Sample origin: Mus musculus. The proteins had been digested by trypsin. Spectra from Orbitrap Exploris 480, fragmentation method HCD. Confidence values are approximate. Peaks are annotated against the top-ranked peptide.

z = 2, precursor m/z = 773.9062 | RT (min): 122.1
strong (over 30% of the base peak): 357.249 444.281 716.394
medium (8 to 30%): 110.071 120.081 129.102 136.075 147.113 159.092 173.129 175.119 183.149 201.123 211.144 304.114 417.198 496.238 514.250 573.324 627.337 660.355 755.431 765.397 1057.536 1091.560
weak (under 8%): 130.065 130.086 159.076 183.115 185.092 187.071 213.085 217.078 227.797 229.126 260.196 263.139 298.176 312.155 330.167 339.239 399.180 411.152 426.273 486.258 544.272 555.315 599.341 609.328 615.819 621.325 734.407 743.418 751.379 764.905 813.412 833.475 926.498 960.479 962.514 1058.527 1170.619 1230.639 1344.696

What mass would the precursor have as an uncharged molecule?
1545.798 Da. Working: subtract the proton mass 1.00728 from the m/z, then multiply by 2.

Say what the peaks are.
* 159.076 = a2
* 175.119 = y1
* 187.071 = b2
* 229.126 = y2-NH3
* 615.819 = y10-NH3 2+
* 621.325 = y5
* 716.394 = y12 2+
* 734.407 = y6
* 764.905 = precursor-H2O 2+
* 765.397 = precursor-NH3 2+
* 813.412 = b7
* 833.475 = y7
* 926.498 = b8
* 962.514 = y8
* 1057.536 = b9
* 1091.560 = y9
* 1170.619 = b10
* 1230.639 = y10-NH3

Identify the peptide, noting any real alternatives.
1. DALREEVLMLMAR | 0.99

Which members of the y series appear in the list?
y1, y5, y6, y7, y8, y9 and y12.